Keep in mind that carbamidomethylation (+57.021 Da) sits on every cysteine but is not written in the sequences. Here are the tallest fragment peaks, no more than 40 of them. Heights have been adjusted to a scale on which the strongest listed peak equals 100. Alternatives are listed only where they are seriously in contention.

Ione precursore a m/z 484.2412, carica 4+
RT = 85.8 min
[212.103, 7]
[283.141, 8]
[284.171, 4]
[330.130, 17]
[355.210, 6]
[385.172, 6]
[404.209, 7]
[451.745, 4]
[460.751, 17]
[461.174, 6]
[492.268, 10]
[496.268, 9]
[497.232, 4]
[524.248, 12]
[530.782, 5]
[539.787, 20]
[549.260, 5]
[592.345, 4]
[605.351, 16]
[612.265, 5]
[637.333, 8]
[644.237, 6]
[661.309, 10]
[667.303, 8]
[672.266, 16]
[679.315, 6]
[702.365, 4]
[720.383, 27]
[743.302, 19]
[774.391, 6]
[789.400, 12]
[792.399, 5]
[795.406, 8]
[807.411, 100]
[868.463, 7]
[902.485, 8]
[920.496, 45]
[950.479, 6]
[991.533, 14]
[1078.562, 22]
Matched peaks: 284.171 (y2), 355.210 (y3), 492.268 (y4), 605.351 (y5), 720.383 (y6), 807.411 (y7), 404.209 (y7^2), 920.496 (y8), 460.751 (y8^2), 991.533 (y9), 496.268 (y9^2), 1078.562 (y10), 539.787 (y10^2), 330.130 (b3), 461.174 (b4), 672.266 (b6), 743.302 (b7), 702.365 (y6-18), 789.400 (y7-18), 902.485 (y8-18), 451.745 (y8-18^2), 530.782 (y10-18^2), 212.103 (int PN), 283.141 (int PNA)
Suggested sequence: VDDMPNALSALSDLHAHK [confident, 99%]
Monoisotopic mass: 1932.9364 Da
Mass error: -0.3 ppm
Matched intensity: 79%
Cleavages seen: 13 of 17
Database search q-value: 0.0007
Source protein: Hemoglobin subunit alpha (HBA1, P69905)
Organism: Homo sapiens
Termini: one end was not made by the enzyme

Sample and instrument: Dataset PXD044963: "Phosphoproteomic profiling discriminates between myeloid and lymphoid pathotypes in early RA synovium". Sample source (organism): Homo sapiens. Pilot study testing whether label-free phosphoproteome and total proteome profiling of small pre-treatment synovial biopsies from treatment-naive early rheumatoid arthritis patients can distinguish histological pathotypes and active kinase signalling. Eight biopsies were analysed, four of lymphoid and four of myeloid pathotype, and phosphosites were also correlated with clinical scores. Conditions of this sample: material: synovial tissue biopsy; clinical group: rheumatoid arthritis, lymphoid pathotype; treatment: none (treatment-naive); extract: total proteome. The digestion used trypsin. Analysis was carried out on Q Exactive.